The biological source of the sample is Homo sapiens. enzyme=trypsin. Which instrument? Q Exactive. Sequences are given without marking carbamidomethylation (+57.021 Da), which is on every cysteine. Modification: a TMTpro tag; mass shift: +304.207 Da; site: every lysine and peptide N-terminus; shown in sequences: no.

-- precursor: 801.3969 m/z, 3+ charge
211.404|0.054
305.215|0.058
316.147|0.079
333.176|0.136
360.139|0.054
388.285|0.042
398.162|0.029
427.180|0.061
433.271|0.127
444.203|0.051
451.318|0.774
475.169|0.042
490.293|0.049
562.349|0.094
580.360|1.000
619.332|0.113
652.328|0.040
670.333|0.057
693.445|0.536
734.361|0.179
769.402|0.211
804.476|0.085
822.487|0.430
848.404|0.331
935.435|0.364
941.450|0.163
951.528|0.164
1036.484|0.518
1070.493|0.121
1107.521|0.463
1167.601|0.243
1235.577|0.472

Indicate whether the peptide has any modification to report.
No, there is none to report.

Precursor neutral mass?
First m/z − 1.00728, then × 3: 2401.169 Da.

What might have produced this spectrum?
QGEDNSTAQDTEELEK (confidence 0.99)

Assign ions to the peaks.
mz,ion
580.360,y2
451.318,y1
693.445,y3
1036.484,b7
1235.577,b9
1107.521,b8
822.487,y4
935.435,b6
848.404,b5
1167.601,y7
734.361,b4
951.528,y5
433.271,b1
619.332,b3
562.349,y2-H2O
804.476,y4-H2O
305.215,whole tag
360.139,internal-TEE
490.293,b2

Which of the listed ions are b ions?
b1, b2, b3, b4, b5, b6, b7, b8 and b9.

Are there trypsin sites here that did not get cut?
None were missed.

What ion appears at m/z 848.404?
The signal at m/z 848.404 is annotated b5: the first 5 residues (QGEDN), charge 1+.

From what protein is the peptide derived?
Protein LYRIC (MTDH, Q86UE4), residues 452 to 467.